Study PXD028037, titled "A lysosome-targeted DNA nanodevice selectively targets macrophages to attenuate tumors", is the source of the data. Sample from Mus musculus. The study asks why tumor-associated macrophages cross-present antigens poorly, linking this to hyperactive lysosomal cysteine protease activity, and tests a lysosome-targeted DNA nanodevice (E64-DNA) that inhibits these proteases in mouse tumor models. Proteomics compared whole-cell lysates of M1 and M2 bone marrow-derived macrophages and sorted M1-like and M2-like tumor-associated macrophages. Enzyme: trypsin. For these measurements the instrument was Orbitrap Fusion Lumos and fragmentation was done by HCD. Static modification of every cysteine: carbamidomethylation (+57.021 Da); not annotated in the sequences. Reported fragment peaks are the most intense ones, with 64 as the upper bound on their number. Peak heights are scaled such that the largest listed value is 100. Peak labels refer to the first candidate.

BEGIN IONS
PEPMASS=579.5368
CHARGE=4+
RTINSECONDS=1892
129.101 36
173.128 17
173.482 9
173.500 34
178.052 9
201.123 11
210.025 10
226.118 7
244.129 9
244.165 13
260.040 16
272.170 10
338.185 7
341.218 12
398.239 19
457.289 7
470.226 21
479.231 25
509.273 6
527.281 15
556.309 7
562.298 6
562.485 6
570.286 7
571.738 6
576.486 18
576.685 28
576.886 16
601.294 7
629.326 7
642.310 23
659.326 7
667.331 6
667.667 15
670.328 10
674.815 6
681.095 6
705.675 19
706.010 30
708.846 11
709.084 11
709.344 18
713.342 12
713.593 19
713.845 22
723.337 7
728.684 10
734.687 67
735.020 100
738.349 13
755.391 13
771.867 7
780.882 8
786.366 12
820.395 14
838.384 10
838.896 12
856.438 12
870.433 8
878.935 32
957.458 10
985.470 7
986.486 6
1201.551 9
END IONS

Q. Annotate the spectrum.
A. {"129.101": "y1-H2O", "173.128": "a2", "201.123": "b2", "244.165": "y2", "341.218": "y3", "398.239": "y4", "509.273": "y5-H2O", "527.281": "y5", "556.309": "PKDSK internal", "642.310": "y6", "667.331": "y18(3+)", "705.675": "y19(3+)", "706.010": "y19(3+) iso1", "708.846": "y13(2+)", "709.344": "y13(2+) iso1", "734.687": "y20(3+)", "735.020": "y20(3+) iso1", "755.391": "y7", "771.867": "b14-H2O(2+)", "780.882": "b14(2+)", "856.438": "y8", "878.935": "y16(2+)", "985.470": "y9", "986.486": "b9", "1201.551": "y11"}

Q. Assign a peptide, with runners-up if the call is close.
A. LSDDKPKDSKSEETLDEGPPK
Probability correct: 0.99

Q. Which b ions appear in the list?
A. b2, b9 and b14.